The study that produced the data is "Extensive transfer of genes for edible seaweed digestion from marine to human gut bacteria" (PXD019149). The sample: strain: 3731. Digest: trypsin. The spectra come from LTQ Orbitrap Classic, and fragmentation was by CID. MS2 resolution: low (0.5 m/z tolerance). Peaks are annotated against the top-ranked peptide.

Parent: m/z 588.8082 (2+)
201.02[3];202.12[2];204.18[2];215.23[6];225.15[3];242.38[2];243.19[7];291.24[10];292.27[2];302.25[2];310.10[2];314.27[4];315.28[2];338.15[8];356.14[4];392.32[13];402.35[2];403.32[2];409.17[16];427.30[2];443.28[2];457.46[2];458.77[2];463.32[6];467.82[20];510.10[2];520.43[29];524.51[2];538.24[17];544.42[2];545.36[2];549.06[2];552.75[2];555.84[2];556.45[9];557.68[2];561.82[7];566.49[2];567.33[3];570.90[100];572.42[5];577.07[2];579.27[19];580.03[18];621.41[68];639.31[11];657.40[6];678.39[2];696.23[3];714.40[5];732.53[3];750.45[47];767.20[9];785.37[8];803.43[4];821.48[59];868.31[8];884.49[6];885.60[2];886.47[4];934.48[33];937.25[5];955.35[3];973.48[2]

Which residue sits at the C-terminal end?
K = lysine.

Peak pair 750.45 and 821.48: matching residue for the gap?
Spacing 71.03 -> alanine (A), residue mass 71.04.

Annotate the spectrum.
204.18 -> y2+ +GK; 291.24 -> y3+ +S; 392.32 -> y4+ +T; 463.32 -> y5+ +A; 520.43 -> y6+ +G; 621.41 -> y7+ +T; 750.45 -> y8+ +E; 821.48 -> y9+ +A; 934.48 -> y10+ +I; 467.82 -> y10++; 243.19 -> b2+ +EI; 356.14 -> b3+ +I; 427.30 -> b4+ +A; 556.45 -> b5+ +E; 657.40 -> b6+ +T; 714.40 -> b7+ +G; 785.37 -> b8+ +A; 886.47 -> b9+ +T; 973.48 -> b10+ +S; 803.43 -> y9-H2O+; 225.15 -> b2-H2O+; 409.17 -> b4-H2O+; 538.24 -> b5-H2O+; 639.31 -> b6-H2O+; 215.23 -> a2+

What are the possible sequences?
EIIAETGATSGK
Confidence: 0.99

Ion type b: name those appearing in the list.
b2, b3, b4, b5, b6, b7, b8, b9 and b10.

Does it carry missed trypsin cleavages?
Missed cleavages: none.

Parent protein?
GatB/YqeY domain-containing protein (GAN75_21220, A0A7J5JL59), residues 107 to 118 (other genes whose proteins hold it: 1).

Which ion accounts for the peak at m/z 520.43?
mz=520.43; ion=y6+; description=the last 6 residues (GATSGK), charge 1+